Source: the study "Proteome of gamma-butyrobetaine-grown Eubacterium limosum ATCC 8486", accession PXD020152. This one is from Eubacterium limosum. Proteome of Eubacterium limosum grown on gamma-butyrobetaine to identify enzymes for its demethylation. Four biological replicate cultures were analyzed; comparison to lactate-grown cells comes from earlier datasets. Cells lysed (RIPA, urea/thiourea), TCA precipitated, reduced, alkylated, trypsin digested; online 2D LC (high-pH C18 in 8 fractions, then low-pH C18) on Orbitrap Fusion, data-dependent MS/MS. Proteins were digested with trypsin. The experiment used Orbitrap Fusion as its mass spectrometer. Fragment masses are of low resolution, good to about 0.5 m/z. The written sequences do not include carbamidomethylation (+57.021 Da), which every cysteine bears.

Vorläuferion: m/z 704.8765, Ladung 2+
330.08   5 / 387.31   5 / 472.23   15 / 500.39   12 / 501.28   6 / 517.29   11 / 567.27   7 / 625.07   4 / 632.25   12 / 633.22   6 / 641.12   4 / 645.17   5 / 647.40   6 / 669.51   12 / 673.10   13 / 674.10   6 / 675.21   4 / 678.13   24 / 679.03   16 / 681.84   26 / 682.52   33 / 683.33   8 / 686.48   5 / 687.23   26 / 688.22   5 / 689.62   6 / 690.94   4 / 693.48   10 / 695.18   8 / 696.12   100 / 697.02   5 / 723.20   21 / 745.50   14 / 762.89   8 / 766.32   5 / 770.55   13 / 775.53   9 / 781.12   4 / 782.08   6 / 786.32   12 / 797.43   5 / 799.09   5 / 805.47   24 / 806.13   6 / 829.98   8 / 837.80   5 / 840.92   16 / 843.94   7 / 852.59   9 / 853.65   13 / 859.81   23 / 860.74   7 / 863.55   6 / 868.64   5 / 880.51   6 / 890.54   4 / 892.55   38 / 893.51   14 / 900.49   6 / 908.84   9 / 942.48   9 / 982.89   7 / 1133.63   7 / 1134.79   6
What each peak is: 696.12 p-H2O++, 892.55 y7+, 893.51 y7+ isotope, 745.50 y6+, 500.39 y4-NH3+ or b5-NH3+, 632.25 y5+, 517.29 y4+ or b5+, 647.40 b6-NH3+, 633.22 y5+ isotope, 330.08 b3-NH3+
Peptide call: QFAGIFLDLQEK
Estimated probability: 99%
Molecular formula: C66H101N15O19; Calculated mass: 1407.7398 Da; Bond coverage: 3 of 11; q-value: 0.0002; Observed mass: 1407.738 Da